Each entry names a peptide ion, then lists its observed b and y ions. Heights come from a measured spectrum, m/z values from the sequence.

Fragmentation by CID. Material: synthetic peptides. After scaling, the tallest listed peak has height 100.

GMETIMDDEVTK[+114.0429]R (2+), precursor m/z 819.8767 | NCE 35
(1464.635 7) b12
(1450.684 2) y11
(1321.642 5) y10
(1222.497 4) b11
(1220.594 19) y9
(1121.449 6) b10
(1107.510 100) y8
(1022.381 4) b9
(976.469 44) y7
(893.338 4) b8
(861.442 22) y6
(791.366 6) y12++
(778.311 8) b7
(746.416 25) y5
(732.821 1) b12++
(725.846 10) y11++
(663.284 6) b6
(661.324 13) y10++
(617.373 20) y4
(610.801 3) y9++
(554.259 4) y8++
(532.244 10) b5
(518.305 33) y3
(488.738 2) y7++
(431.225 2) y6++
(419.159 6) b4
(417.257 11) y2
(318.112 2) b3

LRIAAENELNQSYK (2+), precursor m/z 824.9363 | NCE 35
(1502.760 51) b13
(1379.680 28) y12
(1339.696 63) b12
(1266.596 15) y11
(1252.664 64) b11
(1195.559 16) y10
(1124.606 100) b10
(1010.563 99) b9
(995.479 44) y8
(897.479 98) b8
(881.436 14) y7
(768.436 30) b7
(752.394 53) y6
(751.884 8) b13++
(690.344 3) y12++
(670.352 12) b12++
(654.393 57) b6
(639.310 42) y5
(633.802 2) y11++
(626.836 18) b11++
(562.765 5) y9++
(525.351 31) b5
(505.785 4) b9++
(498.243 3) y8++
(454.314 16) b4
(449.243 5) b8++
(441.222 3) y7++
(397.208 31) y3
(384.722 2) b7++
(383.277 5) b3
(310.176 21) y2
(270.192 9) b2

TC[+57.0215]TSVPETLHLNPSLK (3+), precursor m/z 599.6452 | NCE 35
(848.440 1) y15++
(808.468 2) y7
(769.369 6) b14++
(768.425 100) y14++
(717.901 26) y13++
(674.385 10) y12++
(671.409 2) y6
(624.851 48) y11++
(563.763 50) b10++
(558.325 2) y5
(549.234 3) b5
(511.803 2) y9++
(450.165 2) b4
(444.282 1) y4
(404.737 1) y7++
(363.133 2) b3
(262.086 8) b2